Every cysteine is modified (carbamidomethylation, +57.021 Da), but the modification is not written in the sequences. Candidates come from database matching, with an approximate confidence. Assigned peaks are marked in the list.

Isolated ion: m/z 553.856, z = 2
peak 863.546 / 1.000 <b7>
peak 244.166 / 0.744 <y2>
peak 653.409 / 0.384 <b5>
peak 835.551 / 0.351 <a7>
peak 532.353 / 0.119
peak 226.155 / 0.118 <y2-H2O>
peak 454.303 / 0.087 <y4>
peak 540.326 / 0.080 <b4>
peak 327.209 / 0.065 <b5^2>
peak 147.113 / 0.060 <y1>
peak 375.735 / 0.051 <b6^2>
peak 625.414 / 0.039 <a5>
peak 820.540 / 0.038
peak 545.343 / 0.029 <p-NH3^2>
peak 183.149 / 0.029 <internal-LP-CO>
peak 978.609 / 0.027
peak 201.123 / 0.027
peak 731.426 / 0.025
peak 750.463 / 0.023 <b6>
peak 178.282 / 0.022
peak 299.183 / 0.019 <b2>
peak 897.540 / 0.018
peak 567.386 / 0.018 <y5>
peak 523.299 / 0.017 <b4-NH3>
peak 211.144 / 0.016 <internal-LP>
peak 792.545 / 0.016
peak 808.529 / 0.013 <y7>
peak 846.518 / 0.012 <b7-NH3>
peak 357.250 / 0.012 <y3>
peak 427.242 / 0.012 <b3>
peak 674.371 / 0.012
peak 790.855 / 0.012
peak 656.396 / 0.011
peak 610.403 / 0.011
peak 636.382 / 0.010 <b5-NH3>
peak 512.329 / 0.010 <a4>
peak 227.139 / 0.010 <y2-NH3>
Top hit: (carb)-VRQLLPLPK
Probability correct: 80%
Next best: none in contention

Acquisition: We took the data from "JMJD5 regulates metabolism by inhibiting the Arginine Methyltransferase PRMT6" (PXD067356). The study covers Homo sapiens and Mus musculus. Sample conditions: genotype: JMJD5 catalytically dead mutant. Protease: trypsin. Instrument used: Orbitrap Fusion Lumos. Fragmentation used: HCD.